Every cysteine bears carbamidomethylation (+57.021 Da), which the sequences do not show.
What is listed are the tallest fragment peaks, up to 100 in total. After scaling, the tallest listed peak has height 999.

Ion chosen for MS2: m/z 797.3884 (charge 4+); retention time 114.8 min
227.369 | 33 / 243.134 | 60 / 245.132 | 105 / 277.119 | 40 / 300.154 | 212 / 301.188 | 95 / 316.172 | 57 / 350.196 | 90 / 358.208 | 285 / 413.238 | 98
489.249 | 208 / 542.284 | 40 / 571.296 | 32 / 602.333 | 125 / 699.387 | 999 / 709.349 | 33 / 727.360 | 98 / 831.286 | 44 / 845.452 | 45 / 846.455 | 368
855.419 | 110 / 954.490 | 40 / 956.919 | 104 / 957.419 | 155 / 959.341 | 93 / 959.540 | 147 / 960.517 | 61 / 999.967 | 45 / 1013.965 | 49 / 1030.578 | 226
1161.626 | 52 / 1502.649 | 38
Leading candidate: VAELEGGAGAVCCSSGHAAQIMALFPLMGPGK (prob. 0.60); or IADLEGGAGAVCCSSGHAAQIMALFPLMGPGK (prob. 0.30)
Neutral mass: 3185.524 Da
Peak labels (first sequence):
y3 301.188
y4 358.208
y5 489.249
y5++ 245.132
y6 602.333
y7 699.387
y7++ 350.196
y8 846.455
y9 959.540
y10 1030.578
y11 1161.626
b3 300.154
b4 413.238
b5 542.284
b8 727.360
b10 855.419
b11 954.490
b20++ 956.919
b8-H2O 709.349
int EL 243.134
int IMA 316.172
b20++ isotope 957.419

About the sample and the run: The sample was taken from Paracoccus denitrificans PD1222. The sample: strain: PD1222; material: cells; time: mid-exponential phase; extract: SDS lysate, tryptic peptides (SP3). The sample was digested using trypsin. The peptides were measured on Q Exactive.